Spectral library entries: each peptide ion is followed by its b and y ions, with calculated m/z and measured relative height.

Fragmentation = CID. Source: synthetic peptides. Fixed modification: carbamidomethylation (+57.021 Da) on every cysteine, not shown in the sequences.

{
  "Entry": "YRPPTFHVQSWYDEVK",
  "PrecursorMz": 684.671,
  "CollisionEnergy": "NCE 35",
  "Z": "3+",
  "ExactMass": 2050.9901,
  "peaks": {"209.116": [1, "b3++"],"246.181": [12, "y2"],"308.166": [1, "b5++"],"320.172": [10, "b2"],"327.161": [1, "y5++"],"375.224": [7, "y3"],"417.224": [1, "b3"],"420.200": [1, "y6++"],"450.230": [53, "b7++"],"490.251": [5, "y4"],"499.764": [36, "b8++"],"514.277": [1, "b4"],"527.746": [2, "y8++"],"563.793": [29, "b9++"],"577.280": [4, "y9++"],"607.309": [13, "b10++"],"615.325": [6, "b5"],"645.809": [15, "y10++"],"653.314": [14, "y5"],"700.349": [7, "b11++"],"719.344": [3, "y11++"],"762.393": [19, "b6"],"781.881": [10, "b12++"],"818.394": [4, "y13++"],"839.393": [49, "y6"],"839.394": [49, "b13++"],"866.920": [56, "y14++"],"899.452": [19, "b7"],"903.915": [100, "b14++"],"926.425": [29, "y7"],"944.971": [5, "y15++"],"953.450": [28, "b15++"],"998.521": [7, "b8"],"1054.484": [21, "y8"],"1126.579": [2, "b9"],"1153.552": [12, "y9"],"1213.611": [1, "b10"],"1290.611": [1, "y10"],"1399.691": [1, "b11"],"1538.727": [1, "y12"],"1562.754": [1, "b12"]}
}

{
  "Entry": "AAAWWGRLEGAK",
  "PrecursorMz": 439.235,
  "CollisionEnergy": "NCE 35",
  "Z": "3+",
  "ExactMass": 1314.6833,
  "peaks": {"143.081": [14, "b2"],"147.113": [1, "y1"],"202.611": [1, "y4++"],"214.119": [5, "b3"],"218.150": [1, "y2"],"259.153": [1, "y5++"],"275.171": [1, "y3"],"365.714": [6, "y7++"],"400.198": [5, "b4"],"400.204": [5, "b7++"],"404.214": [1, "y4"],"456.746": [1, "b8++"],"517.298": [1, "y5"],"521.267": [1, "b9++"],"551.793": [20, "y9++"],"585.296": [1, "b11++"],"587.312": [100, "y10++"],"622.830": [26, "y11++"],"643.299": [1, "b6"],"673.399": [1, "y6"],"730.421": [1, "y7"],"799.400": [1, "b7"],"912.484": [1, "b8"],"916.500": [1, "y8"],"1041.526": [1, "b9"],"1102.579": [1, "y9"]}
}

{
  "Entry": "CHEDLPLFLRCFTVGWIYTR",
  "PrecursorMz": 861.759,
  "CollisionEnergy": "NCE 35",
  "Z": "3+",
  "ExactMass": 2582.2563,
  "peaks": {"276.167": [1, "y2"],"298.097": [12, "b2"],"328.129": [1, "b5++"],"398.211": [1, "y6++"],"427.139": [6, "b3"],"433.197": [1, "b7++"],"439.230": [2, "y3"],"447.745": [1, "y7++"],"498.269": [1, "y8++"],"542.166": [7, "b4"],"552.314": [2, "y4"],"563.273": [1, "b9++"],"641.324": [2, "b10++"],"655.250": [11, "b5"],"721.339": [3, "b11++"],"729.869": [4, "y11++"],"738.393": [4, "y5"],"752.303": [2, "b6"],"786.411": [8, "y12++"],"794.874": [1, "b12++"],"795.415": [12, "y6"],"845.397": [4, "b13++"],"865.387": [1, "b7"],"894.483": [5, "y7"],"894.932": [5, "b14++"],"916.487": [2, "y14++"],"923.442": [3, "b15++"],"965.014": [100, "y15++"],"995.531": [5, "y8"],"1012.456": [3, "b8"],"1016.482": [2, "b16++"],"1073.024": [1, "b17++"],"1125.540": [2, "b9"],"1143.591": [98, "y18++"],"1154.556": [1, "b18++"],"1205.080": [1, "b19++"],"1281.641": [1, "b10"],"1302.630": [3, "y10"],"1441.672": [1, "b11"],"1458.731": [1, "y11"],"1588.740": [1, "b12"],"1718.884": [1, "y13"],"1788.856": [1, "b14"],"1845.877": [1, "b15"]}
}

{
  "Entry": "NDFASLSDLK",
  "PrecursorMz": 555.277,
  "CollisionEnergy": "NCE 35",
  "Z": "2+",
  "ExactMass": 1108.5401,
  "peaks": {"230.077": [15, "b2"],"260.197": [4, "y2"],"288.174": [1, "y5++"],"367.208": [1, "y7++"],"375.224": [8, "y3"],"377.146": [40, "b3"],"440.742": [3, "y8++"],"448.183": [21, "b4"],"462.256": [17, "y4"],"498.256": [3, "y9++"],"535.215": [6, "b5"],"575.340": [12, "y5"],"648.299": [5, "b6"],"662.372": [45, "y6"],"733.409": [100, "y7"],"735.331": [5, "b7"],"850.358": [5, "b8"],"880.477": [55, "y8"],"963.442": [3, "b9"],"995.504": [2, "y9"]}
}

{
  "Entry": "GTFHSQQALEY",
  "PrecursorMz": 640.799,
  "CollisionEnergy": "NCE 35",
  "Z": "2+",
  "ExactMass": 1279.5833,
  "peaks": {"182.081": [1, "y1"],"265.622": [1, "b5++"],"306.145": [1, "b3"],"311.124": [9, "y2"],"393.680": [1, "b7++"],"424.208": [4, "y3"],"429.199": [2, "b8++"],"443.204": [1, "b4"],"485.741": [18, "b9++"],"488.230": [1, "y8++"],"495.245": [6, "y4"],"530.236": [1, "b5"],"550.262": [100, "b10++"],"561.764": [1, "y9++"],"612.288": [1, "y10++"],"623.304": [8, "y5"],"658.294": [3, "b6"],"751.362": [1, "y6"],"786.353": [9, "b7"],"838.394": [1, "y7"],"857.390": [13, "b8"],"970.474": [44, "b9"],"975.453": [1, "y8"],"1099.517": [8, "b10"],"1122.521": [1, "y9"]}
}

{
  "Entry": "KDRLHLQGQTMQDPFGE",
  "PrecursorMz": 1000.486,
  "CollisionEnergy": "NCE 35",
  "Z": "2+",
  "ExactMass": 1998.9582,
  "peaks": {"352.150": [3, "y3"],"400.230": [4, "b3"],"449.203": [66, "y4"],"513.314": [3, "b4"],"564.230": [11, "y5"],"589.325": [2, "b10++"],"650.373": [13, "b5"],"654.846": [5, "b11++"],"692.289": [6, "y6"],"718.875": [9, "b12++"],"744.333": [2, "y13++"],"763.457": [18, "b6"],"776.388": [100, "b13++"],"800.875": [11, "y14++"],"823.329": [6, "y7"],"824.915": [5, "b14++"],"878.925": [19, "y15++"],"891.516": [34, "b7"],"898.449": [35, "b15++"],"924.377": [9, "y8"],"926.960": [46, "b16++"],"936.439": [32, "y16++"],"948.537": [8, "b8"]}
}

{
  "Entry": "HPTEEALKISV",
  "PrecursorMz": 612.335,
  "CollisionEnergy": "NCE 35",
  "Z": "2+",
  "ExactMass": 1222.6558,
  "peaks": {"205.118": [4, "y2"],"235.119": [93, "b2"],"280.194": [1, "y5++"],"318.202": [15, "y3"],"333.148": [1, "b6++"],"336.167": [1, "b3"],"380.234": [2, "y7++"],"389.690": [1, "b7++"],"444.755": [7, "y8++"],"446.297": [18, "y4"],"453.738": [4, "b8++"],"465.209": [3, "b4"],"495.279": [17, "y9++"],"510.280": [84, "b9++"],"543.806": [100, "y10++"],"553.796": [65, "b10++"],"559.381": [9, "y5"],"594.252": [90, "b5"],"630.419": [9, "y6"],"665.289": [6, "b6"],"759.461": [4, "y7"],"778.373": [50, "b7"],"888.504": [29, "y8"],"906.468": [47, "b8"],"989.551": [69, "y9"],"1019.552": [4, "b9"],"1086.604": [14, "y10"],"1106.584": [2, "b10"]}
}

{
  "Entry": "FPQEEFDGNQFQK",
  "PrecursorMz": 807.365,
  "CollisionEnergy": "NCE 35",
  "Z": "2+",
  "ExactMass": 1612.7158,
  "peaks": {"245.128": [2, "b2"],"275.171": [3, "y2"],"361.185": [1, "y6++"],"373.187": [5, "b3"],"418.698": [1, "y7++"],"422.240": [14, "y3"],"492.233": [1, "y8++"],"502.230": [13, "b4"],"550.298": [21, "y4"],"556.754": [1, "y9++"],"621.275": [1, "y10++"],"631.272": [26, "b5"],"664.341": [8, "y5"],"685.305": [10, "y11++"],"721.363": [71, "y6"],"733.831": [100, "y12++"],"778.341": [16, "b6"],"836.390": [47, "y7"],"893.368": [45, "b7"],"950.389": [3, "b8"],"983.458": [62, "y8"],"1064.432": [6, "b9"],"1112.501": [40, "y9"],"1192.491": [12, "b10"],"1241.543": [39, "y10"],"1339.559": [6, "b11"],"1369.602": [16, "y11"],"1466.655": [2, "y12"],"1467.618": [10, "b12"]}
}

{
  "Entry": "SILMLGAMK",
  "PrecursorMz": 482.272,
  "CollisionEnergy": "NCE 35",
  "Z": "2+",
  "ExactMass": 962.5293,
  "peaks": {"147.113": [1, "y1"],"201.123": [23, "b2"],"260.152": [1, "y5++"],"278.153": [1, "y2"],"314.207": [10, "b3"],"325.672": [1, "y6++"],"349.190": [2, "y3"],"382.214": [9, "y7++"],"406.212": [12, "y4"],"438.756": [1, "y8++"],"445.248": [6, "b4"],"519.296": [11, "y5"],"558.332": [6, "b5"],"615.353": [1, "b6"],"650.336": [23, "y6"],"686.391": [1, "b7"],"763.420": [100, "y7"],"817.431": [3, "b8"],"876.505": [1, "y8"]}
}